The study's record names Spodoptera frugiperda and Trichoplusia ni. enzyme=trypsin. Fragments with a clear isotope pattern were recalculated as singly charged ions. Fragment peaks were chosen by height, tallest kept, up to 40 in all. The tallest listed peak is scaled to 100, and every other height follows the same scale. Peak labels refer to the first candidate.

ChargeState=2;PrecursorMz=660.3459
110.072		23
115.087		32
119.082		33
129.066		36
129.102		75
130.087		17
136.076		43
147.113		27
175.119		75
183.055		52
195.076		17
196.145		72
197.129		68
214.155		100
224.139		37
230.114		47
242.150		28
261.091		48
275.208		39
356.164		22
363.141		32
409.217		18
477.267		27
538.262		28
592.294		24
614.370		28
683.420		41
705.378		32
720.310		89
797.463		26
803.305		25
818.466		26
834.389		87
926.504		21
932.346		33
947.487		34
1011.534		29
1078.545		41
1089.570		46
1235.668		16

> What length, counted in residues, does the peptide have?
Peptide length = 11 residues.

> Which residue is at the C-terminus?
Lysine [K].

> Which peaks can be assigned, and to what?
147.113 is y1, 275.208 is y2, 477.267 is y4, 592.294 is y5, 705.378 is y6, 818.466 is y7, 1078.545 is y9, 242.150 is b2, 129.102 is y1-H2O, 130.087 is y1-NH3, 224.139 is b2-H2O, 356.164 is b3-NH3, 214.155 is a2

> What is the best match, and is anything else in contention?
1. QIMEIIDSDKK (very strong)

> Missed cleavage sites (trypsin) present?
Yes: after K10 (1 in all).

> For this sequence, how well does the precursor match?
The m/z should be 660.3474 in theory, so the error is -2.3 ppm.

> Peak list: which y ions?
y1, y2, y4, y5, y6, y7 and y9.

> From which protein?
FACT complex subunit (LOC118267073, A0A9R0E4E5, Spodoptera frugiperda), residues 205 to 215 (other genes whose proteins hold it: 2).